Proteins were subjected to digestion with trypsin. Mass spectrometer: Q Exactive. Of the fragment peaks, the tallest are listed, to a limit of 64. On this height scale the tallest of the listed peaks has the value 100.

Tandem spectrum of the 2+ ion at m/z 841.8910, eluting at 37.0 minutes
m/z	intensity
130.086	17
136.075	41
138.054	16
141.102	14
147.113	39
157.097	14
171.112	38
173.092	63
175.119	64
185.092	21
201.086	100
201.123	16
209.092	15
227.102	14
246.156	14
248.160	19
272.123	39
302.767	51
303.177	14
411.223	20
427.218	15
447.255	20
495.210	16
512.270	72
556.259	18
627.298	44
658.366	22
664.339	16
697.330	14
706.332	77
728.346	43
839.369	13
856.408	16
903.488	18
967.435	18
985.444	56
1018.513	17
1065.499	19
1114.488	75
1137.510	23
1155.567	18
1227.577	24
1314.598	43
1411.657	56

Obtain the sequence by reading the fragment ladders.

Precursor neutral mass is 1681.767 Da (m/z 841.8910, charge state 2+).

y ladder (C-terminus first), start = water + proton (19.018):
y1 147.113: +128.095 = K
y2 248.160: +101.047 = T
y3 411.223: +163.063 = Y
y4 512.270: +101.047 = T
y5 627.298: +115.028 = D
y6 728.346: +101.048 = T
y7 856.408: +128.062 = Q
y8 985.444: +129.036 = E
y9 1114.488: +129.044 = E
y10 1227.577: +113.089 = L/I
y11 1314.598: +87.021 = S
y12 1411.657: +97.059 = P
Whole peptide (MH+) minus the last y ion: 271.12 = a gap that could be D + R

Reading the b ions from the N-terminus, with a proton (1.007) as the start:
b2 201.086: +200.079 = a gap that could be A + E, or C + P
b3 272.123: +71.037 = A

So far the sequence reads [200.079]APSLEEQTDTYTK, with masses in place of the unread parts. L = Leu or Ile.

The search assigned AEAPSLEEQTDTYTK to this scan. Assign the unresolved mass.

200.079 = AE (calculated 200.080)
Its calculated mass is 1681.768 Da, and the precursor gives 1681.767.

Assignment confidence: 99%
Fragment matches: y1-NH3 (130.086); immonium Y (136.075); y1 (147.113); PS-CO internal (157.097); a2 (173.092); PS internal (185.092); b2 (201.086); SL internal (201.123); y2 (248.160); b3 (272.123); y3 (411.223); PSLE internal (427.218); y4 (512.270); PSLEE internal (556.259); y5 (627.298); y12-H2O 2+ (697.330); y12 2+ (706.332); y6 (728.346); y7-NH3 (839.369); y7 (856.408); y8-H2O (967.435); y8 (985.444); y9 (1114.488); y10 (1227.577); y11 (1314.598); y12 (1411.657)